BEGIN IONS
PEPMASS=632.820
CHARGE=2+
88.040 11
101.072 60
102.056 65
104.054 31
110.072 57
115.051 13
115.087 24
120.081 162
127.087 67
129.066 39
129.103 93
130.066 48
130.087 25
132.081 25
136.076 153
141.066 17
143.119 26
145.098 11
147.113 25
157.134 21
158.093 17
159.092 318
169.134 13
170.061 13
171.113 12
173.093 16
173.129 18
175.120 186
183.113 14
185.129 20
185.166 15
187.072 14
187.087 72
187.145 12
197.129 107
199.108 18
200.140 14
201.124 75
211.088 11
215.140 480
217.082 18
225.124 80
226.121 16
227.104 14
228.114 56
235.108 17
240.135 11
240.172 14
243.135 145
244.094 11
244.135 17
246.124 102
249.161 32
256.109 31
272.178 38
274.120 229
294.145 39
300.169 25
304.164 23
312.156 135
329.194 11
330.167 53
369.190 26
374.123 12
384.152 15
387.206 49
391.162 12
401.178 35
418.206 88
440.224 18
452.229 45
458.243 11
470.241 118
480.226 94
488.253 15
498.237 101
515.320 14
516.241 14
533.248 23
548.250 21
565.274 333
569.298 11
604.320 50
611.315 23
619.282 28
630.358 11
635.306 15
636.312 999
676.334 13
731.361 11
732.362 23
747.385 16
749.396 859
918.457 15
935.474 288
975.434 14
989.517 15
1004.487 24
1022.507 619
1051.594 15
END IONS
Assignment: ELSWLAFNER [near certain]
Formula: C58H85N15O17
Calculated mass: 1263.6248 Da
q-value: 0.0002
Order not shown by the fragments: E1-L2
Fragment matches: 102.056 a1, 120.081 immonium F, 157.134 LA-CO internal, 158.093 y1-NH3, 159.092 immonium W, 173.129 LS-CO internal, 175.120 y1, 183.113 LS-H2O internal, 185.129 LA internal, 201.124 LS internal, 215.140 a2, 225.124 b2-H2O, 243.135 b2, 244.094 NE internal, 246.124 SW-CO internal, 256.109 SW-H2O internal, 272.178 WL-CO internal, 274.120 SW internal, 300.169 WL internal, 304.164 y2, 312.156 b3-H2O, 330.167 b3, 369.190 LSW-H2O internal, 387.206 LSW internal, 391.162 FNE internal, 401.178 y3-NH3, 418.206 y3, 458.243 SWLA internal, 498.237 b4-H2O, 548.250 y4-NH3, 565.274 y4, 611.315 b5-H2O, 619.282 y5-NH3, 636.312 y5, 749.396 y6, 918.457 y7-NH3, 935.474 y7, 1022.507 y8

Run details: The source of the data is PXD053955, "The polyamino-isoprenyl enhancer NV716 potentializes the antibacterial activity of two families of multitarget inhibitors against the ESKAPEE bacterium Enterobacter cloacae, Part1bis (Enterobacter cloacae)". Sample species: Enterobacter cloacae. The digestion used trypsin. Measurements were performed with Q Exactive Plus as the instrument. The peak lists were processed by MaxQuant, which moves fragments of known charge to their 1+ m/z.